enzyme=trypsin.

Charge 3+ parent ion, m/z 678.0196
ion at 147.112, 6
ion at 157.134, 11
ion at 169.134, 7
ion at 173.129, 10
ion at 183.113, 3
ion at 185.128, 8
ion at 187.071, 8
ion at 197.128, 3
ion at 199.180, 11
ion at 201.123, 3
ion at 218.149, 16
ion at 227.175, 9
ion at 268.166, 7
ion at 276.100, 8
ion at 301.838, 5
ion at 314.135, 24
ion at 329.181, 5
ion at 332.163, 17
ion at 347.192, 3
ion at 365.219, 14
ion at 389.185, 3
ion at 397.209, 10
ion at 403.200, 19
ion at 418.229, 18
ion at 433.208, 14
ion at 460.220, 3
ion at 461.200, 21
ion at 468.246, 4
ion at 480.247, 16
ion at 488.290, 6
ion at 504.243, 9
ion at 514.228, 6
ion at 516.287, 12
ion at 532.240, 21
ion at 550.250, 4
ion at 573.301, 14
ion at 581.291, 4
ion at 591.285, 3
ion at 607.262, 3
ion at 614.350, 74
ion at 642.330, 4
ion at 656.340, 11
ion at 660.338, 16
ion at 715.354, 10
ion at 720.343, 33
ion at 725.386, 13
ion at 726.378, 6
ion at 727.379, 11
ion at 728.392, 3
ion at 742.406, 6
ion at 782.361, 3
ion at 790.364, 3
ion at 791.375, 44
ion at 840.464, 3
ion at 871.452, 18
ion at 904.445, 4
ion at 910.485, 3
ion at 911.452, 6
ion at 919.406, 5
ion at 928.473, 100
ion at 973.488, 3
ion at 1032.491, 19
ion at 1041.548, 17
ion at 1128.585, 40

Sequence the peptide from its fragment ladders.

For precursor m/z 678.0196 and charge 3+: neutral mass 2031.037 Da.

y series, reading in from the C-terminus, initial value water plus a proton (19.018):
y1 147.112: +128.094 = K
y2 218.149: +71.037 = A
y3 347.192: +129.043 = E
y4 418.229: +71.037 = A
y6 614.350: +196.121 = a gap that fits P + V (order open)
y7 742.406: +128.056 = Q
y8 871.452: +129.046 = E
y9 928.473: +57.021 = G
y10 1041.548: +113.075 = L/I
y11 1128.585: +87.037 = S
Gap from the last y ion to MH+: 903.46 = a gap (residues unknown)

b series read N-terminus first; origin at a proton (1.007):
b2 185.128: +184.121 = a gap that fits A + L/I (order open)
b3 332.163: +147.035 = M(+15.99)
b4 403.200: +71.037 = A
b5 516.287: +113.087 = L/I
b6 573.301: +57.014 = G
b7 720.343: +147.042 = M(+15.99)
b8 791.375: +71.032 = A

Between the cleavages of b 791.375 and y 1128.585, by the precursor mass: 113.09 = L/I

Result: <184.121>M[Oxidation]ALGM[Oxidation]ALSLGEQ<196.121>AEAK, incomplete where a mass is shown. Each L may be isoleucine.

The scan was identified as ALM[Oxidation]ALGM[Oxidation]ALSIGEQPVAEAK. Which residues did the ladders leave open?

The gap of 184.121 is AL, calculated 184.121.
The gap of 196.121 is PV, calculated 196.121.
The whole peptide comes to 2031.038 Da, against 2031.037 measured.

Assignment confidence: 99%
Ions assigned:
- 147.11: y1
- 157.13: a2
- 169.13: int PV-CO
- 185.13: b2
- 187.07: int GE
- 197.13: int PV
- 201.12: y2-NH3
- 218.15: y2
- 268.17: b3-CH4SO
- 276.10: int GM[Oxidation]A
- 329.18: y3-H2O
- 332.16: b3
- 347.19: y3
- 389.19: int M[Oxidation]ALG
- 397.21: int PVAE
- 403.20: b4
- 418.23: y4
- 468.25: int PVAEA
- 488.29: a5
- 516.29: b5
- 573.30: b6
- 614.35: y6
- 656.34: b7-CH4SO
- 720.34: b7
- 725.39: y7-NH3
- 727.38: b8-CH4SO
- 742.41: y7
- 791.38: b8
- 840.46: b9-CH4SO
- 871.45: y8
- 911.45: y9-NH3
- 928.47: y9
- 973.49: b10-H2O
- 1041.55: y10
- 1128.59: y11